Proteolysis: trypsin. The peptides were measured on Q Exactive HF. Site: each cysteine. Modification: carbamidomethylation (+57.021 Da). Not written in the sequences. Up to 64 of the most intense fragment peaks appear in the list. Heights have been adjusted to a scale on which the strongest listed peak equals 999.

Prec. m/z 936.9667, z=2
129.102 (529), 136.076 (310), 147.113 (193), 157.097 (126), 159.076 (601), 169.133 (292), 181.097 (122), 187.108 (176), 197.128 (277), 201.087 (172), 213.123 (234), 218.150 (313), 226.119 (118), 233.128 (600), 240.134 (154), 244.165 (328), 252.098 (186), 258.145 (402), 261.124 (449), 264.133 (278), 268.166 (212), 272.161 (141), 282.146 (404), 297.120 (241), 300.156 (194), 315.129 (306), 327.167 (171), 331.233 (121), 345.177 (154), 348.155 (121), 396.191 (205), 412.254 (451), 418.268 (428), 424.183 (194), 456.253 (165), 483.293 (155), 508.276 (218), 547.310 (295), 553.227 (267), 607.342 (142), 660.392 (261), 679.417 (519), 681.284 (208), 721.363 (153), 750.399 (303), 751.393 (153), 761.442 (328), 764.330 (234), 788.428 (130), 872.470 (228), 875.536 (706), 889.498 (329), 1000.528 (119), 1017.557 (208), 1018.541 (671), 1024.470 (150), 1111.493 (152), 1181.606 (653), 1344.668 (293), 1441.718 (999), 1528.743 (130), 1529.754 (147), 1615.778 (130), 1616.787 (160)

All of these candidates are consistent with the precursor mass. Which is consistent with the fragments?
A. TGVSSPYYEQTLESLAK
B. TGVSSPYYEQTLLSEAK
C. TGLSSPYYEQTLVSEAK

TGVSSPYYEQTLESLAK, listed as A. Ion matches (b and y): 18 for A, 16 for B and 4 for C.

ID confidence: firm, 99%
Assigned peaks:
y1-H2O 129.102
imm Y 136.076
y1 147.113
int(GV) 157.097
b2 159.076
int(VS) 187.108
y2 218.150
int(PY-CO) 233.128
b3-H2O 240.134
b3 258.145
int(PY) 261.124
int(SLA) 272.161
b4-H2O 327.167
y3 331.233
b4 345.177
int(SPY) 348.155
y4 418.268
int(PYY) 424.183
y5 547.310
int(PYYE) 553.227
y6 660.392
int(PYYEQ) 681.284
y12 2+ 721.363
y7 761.442
y8-NH3 872.470
y8 889.498
y9-H2O 1000.528
y9 1018.541
y10 1181.606
y11 1344.668
y12 1441.718
y13 1528.743
y13 isotope 1529.754
y14 1615.778
y14 isotope 1616.787